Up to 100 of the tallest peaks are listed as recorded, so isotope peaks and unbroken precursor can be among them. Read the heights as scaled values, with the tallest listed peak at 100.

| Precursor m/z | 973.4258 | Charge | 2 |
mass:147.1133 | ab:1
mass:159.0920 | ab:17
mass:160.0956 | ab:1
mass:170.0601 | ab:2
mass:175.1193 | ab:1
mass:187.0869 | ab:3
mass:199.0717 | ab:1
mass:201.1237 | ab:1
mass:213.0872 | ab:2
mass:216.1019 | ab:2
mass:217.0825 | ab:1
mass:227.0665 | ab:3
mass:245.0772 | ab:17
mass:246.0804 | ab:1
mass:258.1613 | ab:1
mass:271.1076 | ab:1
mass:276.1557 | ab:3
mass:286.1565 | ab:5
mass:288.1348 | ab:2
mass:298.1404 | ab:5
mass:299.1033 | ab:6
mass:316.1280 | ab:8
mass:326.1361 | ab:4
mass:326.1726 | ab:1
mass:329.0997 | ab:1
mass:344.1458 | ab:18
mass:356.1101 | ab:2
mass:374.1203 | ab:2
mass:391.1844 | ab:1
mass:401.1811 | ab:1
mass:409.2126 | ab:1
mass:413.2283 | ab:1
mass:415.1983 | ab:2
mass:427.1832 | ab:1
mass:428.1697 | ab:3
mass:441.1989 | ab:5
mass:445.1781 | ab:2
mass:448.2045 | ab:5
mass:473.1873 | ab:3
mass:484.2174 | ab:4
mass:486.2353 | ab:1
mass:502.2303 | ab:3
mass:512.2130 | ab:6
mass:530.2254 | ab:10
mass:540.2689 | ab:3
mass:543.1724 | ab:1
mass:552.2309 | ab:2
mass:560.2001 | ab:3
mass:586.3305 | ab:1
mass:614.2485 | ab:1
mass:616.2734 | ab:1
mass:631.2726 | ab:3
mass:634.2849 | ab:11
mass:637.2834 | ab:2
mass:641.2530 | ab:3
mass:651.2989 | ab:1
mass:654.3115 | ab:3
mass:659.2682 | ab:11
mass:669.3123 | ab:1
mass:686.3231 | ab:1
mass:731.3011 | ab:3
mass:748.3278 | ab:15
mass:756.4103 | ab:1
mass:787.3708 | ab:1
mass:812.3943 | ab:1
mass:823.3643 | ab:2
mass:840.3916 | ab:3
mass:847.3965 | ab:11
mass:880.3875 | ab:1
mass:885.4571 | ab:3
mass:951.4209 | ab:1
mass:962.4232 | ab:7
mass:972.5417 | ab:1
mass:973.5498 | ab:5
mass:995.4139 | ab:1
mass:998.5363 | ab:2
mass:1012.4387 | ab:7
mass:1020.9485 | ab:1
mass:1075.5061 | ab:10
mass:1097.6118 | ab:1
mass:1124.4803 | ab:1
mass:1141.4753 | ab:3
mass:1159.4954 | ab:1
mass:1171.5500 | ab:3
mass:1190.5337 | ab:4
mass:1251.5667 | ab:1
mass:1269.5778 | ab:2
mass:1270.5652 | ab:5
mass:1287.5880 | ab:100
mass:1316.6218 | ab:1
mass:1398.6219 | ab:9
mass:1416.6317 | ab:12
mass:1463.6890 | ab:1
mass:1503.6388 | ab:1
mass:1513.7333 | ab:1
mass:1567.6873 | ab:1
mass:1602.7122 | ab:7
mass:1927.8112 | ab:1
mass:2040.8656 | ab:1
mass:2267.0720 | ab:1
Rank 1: EDVWEPDLDVNWGDEK
Probability: 0.99
Modifications: none; Formula: C86H120N20O32; Calculated monoisotopic mass: 1944.8378 Da; Error: -0.4 ppm; Share of listed intensity explained: 78%; Bond coverage: 14 of 15; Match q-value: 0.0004; Precursor neutral mass: 1944.837 Da; Order not fixed by the main ion series: E1-D2
Peak identities: 1287.5880 -> y11 | 344.1458 -> b3 | 245.0772 -> b2 | 159.0920 -> immonium W | 748.3278 -> y6 | 1416.6317 -> y12 | 659.2682 -> b5 | 634.2849 -> y5 | 847.3965 -> y7 | 530.2254 -> b4 | 1075.5061 -> y9 | 1398.6219 -> y12-H2O | 316.1280 -> int WE | 962.4232 -> y8 | 1602.7122 -> y13 | 512.2130 -> b4-H2O | 448.2045 -> y4 | 1270.5652 -> y11-NH3 | 286.1565 -> int VW | 441.1989 -> int PDLD | 1190.5337 -> y10 | 326.1361 -> b3-H2O | 502.2303 -> a4 | 227.0665 -> b2-H2O | 631.2726 -> a5 | 654.3115 -> int PDLDVN | 641.2530 -> b5-H2O | 731.3011 -> y6-NH3 | 276.1557 -> y2 | 540.2689 -> int PDLDV | 415.1983 -> int VWE | 288.1348 -> int WE-CO | 1269.5778 -> y11-H2O | 213.0872 -> int PD | 258.1613 -> int VW-CO | 326.1726 -> int PDL | 160.0956 -> immonium W M+1 | 246.0804 -> b2 M+1 | 391.1844 -> y3 | 217.0825 -> a2 | 401.1811 -> int DVW | 147.1133 -> y1 | 616.2734 -> y5-H2O

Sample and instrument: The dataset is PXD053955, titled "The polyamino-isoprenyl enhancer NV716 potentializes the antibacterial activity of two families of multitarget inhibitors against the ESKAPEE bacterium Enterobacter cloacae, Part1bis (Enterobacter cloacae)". The sample under study is from Enterobacter cloacae. Proteolytic enzyme: trypsin. The instrument used was Q Exactive Plus. Peaks come from MaxQuant's processed lists, in which most multiply charged fragments are given as 1+.